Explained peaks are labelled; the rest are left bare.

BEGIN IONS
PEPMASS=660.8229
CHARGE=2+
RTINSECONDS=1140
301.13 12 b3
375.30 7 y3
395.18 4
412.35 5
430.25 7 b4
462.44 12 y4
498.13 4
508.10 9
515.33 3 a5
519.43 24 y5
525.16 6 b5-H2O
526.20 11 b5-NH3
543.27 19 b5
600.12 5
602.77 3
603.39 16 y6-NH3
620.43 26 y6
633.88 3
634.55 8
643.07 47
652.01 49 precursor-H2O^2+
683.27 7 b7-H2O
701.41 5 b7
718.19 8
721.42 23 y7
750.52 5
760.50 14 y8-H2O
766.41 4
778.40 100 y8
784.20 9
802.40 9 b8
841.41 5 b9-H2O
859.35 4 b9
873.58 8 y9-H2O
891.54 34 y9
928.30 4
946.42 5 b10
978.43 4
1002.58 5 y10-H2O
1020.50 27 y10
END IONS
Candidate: NGEELGTTGSSLR
Estimated confidence: high, 99%
Chemical formula: C52H89N17O23
Theoretical neutral mass: 1319.6317 Da
Precursor mass error: -0.4 ppm
Residues the ladder does not order: N1-E3, S11-R13

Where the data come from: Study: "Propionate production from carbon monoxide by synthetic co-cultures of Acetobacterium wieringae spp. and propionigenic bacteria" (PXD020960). Organisms in this study: Acetobacterium wieringae and Anaerotignum neopropionicum DSM 3847. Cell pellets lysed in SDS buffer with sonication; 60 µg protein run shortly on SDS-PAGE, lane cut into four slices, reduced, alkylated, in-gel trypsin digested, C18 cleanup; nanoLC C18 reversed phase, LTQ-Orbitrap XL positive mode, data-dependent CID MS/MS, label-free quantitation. Sample details: strain: Acetobacterium wieringae strain JM + Anaerotignum neopropionicum DSM 3847; material: cell pellet; treatment: carbon monoxide with 20 mM acetate; medium: basal medium with 1 mM formate, 0.1 g/L yeast extract, 20 mM acetate, CO/N2/CO2 (50:30:20) headspace; time: day 15; extract: SDS lysate, in-gel trypsin digest; fraction: gel slice 3. Peptides were generated by digestion with trypsin. Fragmentation method: CID. MS2 resolution: low (0.5 m/z tolerance).